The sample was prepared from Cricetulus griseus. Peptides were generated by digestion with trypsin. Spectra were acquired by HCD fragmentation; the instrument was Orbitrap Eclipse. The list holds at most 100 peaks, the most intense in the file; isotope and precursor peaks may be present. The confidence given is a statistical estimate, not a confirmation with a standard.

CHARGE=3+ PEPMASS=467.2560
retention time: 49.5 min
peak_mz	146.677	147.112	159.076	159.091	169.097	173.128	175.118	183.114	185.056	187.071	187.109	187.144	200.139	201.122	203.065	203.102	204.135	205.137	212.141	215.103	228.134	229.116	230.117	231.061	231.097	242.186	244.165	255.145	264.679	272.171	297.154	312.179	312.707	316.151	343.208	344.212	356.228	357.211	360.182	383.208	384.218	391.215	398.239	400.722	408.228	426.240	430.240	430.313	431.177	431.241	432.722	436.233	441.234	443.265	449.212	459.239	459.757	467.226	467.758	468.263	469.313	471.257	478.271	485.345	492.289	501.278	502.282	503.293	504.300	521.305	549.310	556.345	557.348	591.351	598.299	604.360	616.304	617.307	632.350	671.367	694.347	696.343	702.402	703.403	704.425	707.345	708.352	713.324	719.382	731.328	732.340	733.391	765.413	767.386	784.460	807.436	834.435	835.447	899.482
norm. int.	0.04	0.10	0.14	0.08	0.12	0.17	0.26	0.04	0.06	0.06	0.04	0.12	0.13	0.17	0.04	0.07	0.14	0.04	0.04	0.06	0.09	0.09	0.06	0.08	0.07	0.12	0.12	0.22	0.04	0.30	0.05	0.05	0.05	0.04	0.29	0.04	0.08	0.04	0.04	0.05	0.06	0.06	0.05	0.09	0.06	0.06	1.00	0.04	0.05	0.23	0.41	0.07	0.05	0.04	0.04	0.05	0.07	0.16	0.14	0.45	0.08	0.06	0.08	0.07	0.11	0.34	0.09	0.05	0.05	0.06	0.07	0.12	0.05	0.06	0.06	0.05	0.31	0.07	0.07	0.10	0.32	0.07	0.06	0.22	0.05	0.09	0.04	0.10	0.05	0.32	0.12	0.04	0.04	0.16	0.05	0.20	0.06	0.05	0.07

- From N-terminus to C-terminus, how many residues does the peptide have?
  It contains 13 residues.

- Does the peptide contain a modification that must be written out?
  Nope.

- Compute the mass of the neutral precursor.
  Using (m/z − 1.00728) × 3, the mass is 1398.746 Da.

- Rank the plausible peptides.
  LKNISLDDASAPR
How sure: 0.99

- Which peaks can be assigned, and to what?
  - y1+, 175.118
- b2+, 242.186
- y2-NH3+, 255.145
- y2+, 272.171
- int. SLD, 316.151
- y3+, 343.208
- y3+ M+1, 344.212
- b3+, 356.228
- b7-NH3++, 384.218
- y4+, 430.240
- int. SLDD, 431.177
- y4+ M+1, 431.241
- b4+, 469.313
- y5+, 501.278
- y5+ M+1, 502.282
- b5+, 556.345
- b5+ M+1, 557.348
- y6-H2O+, 598.299
- y6+, 616.304
- y6+ M+1, 617.307
- y7-H2O+, 713.324
- y7+, 731.328
- b7+, 784.460
- b8+, 899.482

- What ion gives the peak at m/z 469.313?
  The peak at m/z 469.313 is assigned to b4+, which represents the first 4 residues (LKNI), charge 1+.